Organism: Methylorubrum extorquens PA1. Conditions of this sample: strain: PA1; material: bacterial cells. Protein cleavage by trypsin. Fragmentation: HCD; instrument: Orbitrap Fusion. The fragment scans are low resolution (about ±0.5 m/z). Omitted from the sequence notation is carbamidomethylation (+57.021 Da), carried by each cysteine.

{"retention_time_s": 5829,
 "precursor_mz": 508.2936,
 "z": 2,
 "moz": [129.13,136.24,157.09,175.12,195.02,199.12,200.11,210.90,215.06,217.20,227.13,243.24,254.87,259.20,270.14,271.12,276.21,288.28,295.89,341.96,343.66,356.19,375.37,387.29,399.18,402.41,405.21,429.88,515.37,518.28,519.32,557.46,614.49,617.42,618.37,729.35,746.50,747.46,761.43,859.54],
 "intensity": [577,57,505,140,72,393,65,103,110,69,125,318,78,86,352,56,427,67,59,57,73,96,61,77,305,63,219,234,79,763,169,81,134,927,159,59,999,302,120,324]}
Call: RIETNRAR
Confidence: leaning
Matched peaks:
129.13	a1
157.09	y1-H2O
175.12	y1
270.14	b2
399.18	b3
402.41	y3
614.49	b5
617.42	y5
618.37	y5 13C
729.35	y6-NH3
746.50	y6
747.46	y6 13C
859.54	y7